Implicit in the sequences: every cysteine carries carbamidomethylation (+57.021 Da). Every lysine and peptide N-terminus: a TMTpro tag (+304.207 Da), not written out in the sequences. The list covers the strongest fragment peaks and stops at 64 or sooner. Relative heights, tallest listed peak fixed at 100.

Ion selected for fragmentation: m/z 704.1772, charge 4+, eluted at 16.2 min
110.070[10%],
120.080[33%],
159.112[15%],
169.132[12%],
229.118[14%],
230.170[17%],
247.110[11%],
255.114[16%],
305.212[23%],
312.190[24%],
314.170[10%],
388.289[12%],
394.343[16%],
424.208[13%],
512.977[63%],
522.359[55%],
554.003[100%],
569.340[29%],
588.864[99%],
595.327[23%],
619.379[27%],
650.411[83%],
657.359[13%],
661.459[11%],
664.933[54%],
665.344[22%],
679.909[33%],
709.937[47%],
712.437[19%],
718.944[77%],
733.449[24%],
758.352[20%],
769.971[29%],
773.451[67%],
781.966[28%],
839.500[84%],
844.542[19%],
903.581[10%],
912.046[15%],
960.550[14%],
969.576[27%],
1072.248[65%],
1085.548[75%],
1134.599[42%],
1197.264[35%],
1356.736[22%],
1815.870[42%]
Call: KLPNDFLTSVVDLIGAAK 0.90
Modifications: only the fixed ones
Precursor error: -3.1 ppm
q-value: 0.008
Organism: Homo sapiens
Order taken from the database: K1-D5, F6-L7, T8-V11, G15-A16, A17-K18
Matched peaks:
522.359: y2
650.411: y4
588.864: b5^2
718.944: b7^2
912.046: b11^2
969.576: b12^2
709.937: b7-18^2
960.550: b12-18^2
314.170: internal-VVD
120.080: imm F
305.212: whole tag

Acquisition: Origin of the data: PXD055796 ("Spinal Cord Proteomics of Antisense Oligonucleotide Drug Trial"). Source species: Homo sapiens. Sample conditions: run type: fraction series; material: spinal cord tissue; extract: high-pH reversed-phase peptide fraction; fraction: 55. Cleavage enzyme: trypsin. Peptides were fragmented with HCD and the spectra were recorded on Orbitrap Astral.